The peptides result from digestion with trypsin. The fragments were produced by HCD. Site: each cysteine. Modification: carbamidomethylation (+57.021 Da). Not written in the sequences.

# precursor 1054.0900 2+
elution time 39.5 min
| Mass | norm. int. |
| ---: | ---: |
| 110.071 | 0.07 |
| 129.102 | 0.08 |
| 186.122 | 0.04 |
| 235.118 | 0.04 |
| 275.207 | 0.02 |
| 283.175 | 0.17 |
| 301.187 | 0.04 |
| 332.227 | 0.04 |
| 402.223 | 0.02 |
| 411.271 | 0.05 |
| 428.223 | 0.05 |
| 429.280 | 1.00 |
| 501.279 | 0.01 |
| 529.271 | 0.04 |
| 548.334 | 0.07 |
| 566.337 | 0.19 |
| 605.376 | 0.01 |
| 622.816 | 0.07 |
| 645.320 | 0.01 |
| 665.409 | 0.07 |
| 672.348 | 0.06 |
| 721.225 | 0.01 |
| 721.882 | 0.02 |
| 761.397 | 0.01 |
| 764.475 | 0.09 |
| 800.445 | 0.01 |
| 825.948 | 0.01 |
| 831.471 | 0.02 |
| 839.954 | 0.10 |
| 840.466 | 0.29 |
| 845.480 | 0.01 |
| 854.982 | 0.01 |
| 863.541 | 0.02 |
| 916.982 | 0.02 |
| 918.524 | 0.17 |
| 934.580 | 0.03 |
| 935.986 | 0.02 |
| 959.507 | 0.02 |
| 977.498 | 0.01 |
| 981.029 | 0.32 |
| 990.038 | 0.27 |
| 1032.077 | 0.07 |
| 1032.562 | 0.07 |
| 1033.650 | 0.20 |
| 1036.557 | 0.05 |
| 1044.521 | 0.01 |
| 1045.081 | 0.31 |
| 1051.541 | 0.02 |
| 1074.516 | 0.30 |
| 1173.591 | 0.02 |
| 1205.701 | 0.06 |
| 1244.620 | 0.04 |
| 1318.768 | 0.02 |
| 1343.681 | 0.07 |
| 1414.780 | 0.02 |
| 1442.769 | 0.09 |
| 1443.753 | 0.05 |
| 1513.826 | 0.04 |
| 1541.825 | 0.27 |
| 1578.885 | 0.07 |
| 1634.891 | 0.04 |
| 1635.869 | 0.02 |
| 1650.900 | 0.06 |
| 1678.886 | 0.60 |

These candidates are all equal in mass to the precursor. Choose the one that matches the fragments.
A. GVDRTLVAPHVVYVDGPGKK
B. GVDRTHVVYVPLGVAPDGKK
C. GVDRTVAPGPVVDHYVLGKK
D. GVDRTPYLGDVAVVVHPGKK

Option D.

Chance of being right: 0.99
Peak labels: imm(H) at 110.07, a2 at 129.10, int GK at 186.12, int HP at 235.12, y2 at 275.21, int PGK at 283.18, y3 at 332.23, y4-18 at 411.27, b4 at 428.22, y4 at 429.28, a5 at 501.28, b5 at 529.27, y5 at 566.34, b12^2 at 622.82, int PYLGDV at 645.32, y6 at 665.41, b13^2 at 672.35, b14^2 at 721.88, y7 at 764.48, y16-18^2 at 831.47, b16^2 at 839.95, y16^2 at 840.47, y8 at 863.54, b18^2 at 916.98, y17^2 at 918.52, y9 at 934.58, b19^2 at 981.03, y10 at 1033.65, precursor-18^2 at 1045.08, b10 at 1074.52, b11 at 1173.59, y12 at 1205.70, b12 at 1244.62, y13 at 1318.77, b13 at 1343.68, b14 at 1442.77, a15 at 1513.83, b15 at 1541.83, y15 at 1578.89, b16 at 1678.89